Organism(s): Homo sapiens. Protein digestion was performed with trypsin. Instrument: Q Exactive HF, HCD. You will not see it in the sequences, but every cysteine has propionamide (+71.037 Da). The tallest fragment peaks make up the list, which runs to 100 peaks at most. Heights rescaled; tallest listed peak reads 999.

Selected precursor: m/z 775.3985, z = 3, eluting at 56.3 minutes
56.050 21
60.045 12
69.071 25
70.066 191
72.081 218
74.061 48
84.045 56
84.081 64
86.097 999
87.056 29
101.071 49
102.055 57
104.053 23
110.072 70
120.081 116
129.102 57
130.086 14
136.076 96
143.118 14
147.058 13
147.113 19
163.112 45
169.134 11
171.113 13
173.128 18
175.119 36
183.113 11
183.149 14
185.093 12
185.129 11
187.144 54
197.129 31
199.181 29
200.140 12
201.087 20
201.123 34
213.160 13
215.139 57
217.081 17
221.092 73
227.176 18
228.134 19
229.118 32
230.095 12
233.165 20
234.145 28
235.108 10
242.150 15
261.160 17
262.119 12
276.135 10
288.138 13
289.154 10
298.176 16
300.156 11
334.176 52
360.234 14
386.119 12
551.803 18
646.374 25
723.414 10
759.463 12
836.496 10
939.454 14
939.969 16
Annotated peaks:
- y1, 175.12
- y3, 360.23
- y6, 723.41
- y7, 836.50
- y9++, 551.80
- b2, 221.09
- b3, 334.18
- GI-CO internal, 143.12
- GI internal, 171.11
- TV-CO internal, 173.13
- TV-H2O internal, 183.11
- II-CO internal, 199.18
- TV internal, 201.12
- II internal, 227.18
- DL internal, 229.12
- IC internal, 288.14
- Imm-V, 72.08
- Imm-T, 74.06
- Imm-E-H2O, 84.05
- Imm-K-NH3, 84.08
- Imm-L/I, 86.10
- Imm-E, 102.06
- Imm-M, 104.05
- Imm-H, 110.07
- Imm-Y, 136.08
Shortlist:
1. YGIICMEDLIHEIYTVGKR (very likely, 90%)
Mods: only the fixed ones
Calculated mass: 2323.1705 Da
Bonds covered: 7 of 18
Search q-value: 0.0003
Organism: Homo sapiens
Precursor neutral mass: 2323.174 Da